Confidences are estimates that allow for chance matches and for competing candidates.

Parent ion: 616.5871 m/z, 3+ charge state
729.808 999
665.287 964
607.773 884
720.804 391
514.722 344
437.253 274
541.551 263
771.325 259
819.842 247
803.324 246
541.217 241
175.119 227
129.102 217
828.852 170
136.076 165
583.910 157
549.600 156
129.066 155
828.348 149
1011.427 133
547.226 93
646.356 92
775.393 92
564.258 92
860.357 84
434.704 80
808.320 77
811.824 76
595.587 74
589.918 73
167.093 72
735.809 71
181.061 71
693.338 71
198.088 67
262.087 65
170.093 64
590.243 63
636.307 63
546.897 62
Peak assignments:
m/z 175.119: y1
m/z 437.253: y3
m/z 434.704: y6 2+
m/z 514.722: y7 2+
m/z 564.258: y8 2+
m/z 607.773: y9 2+
m/z 665.287: y10 2+
m/z 729.808: y11 2+
m/z 803.324: y12 2+
m/z 860.357: y13 2+
m/z 129.066: b2
m/z 720.804: y11-H2O 2+
m/z 771.325: y12-CH4SO 2+
m/z 828.348: y13-CH4SO 2+
m/z 262.087: internal NM(+15.99)
m/z 136.076: imm(Y)
m/z 828.852: y13-CH4SO 2+ iso1
Best candidate: GANM(+15.99)EDSVC(+57.02)C(+57.02)RDYVR
Certainty: 99%
Mods: oxidation on M4, carbamidomethylation on C9 and carbamidomethylation on C10
Precursor error: -0.1 ppm
Bond coverage: 10 of 14
Order taken from the database: G1-A2, C10-D12, Y13-V14

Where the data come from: This sample is of Homo sapiens origin. The experiment used HCD for fragmentation.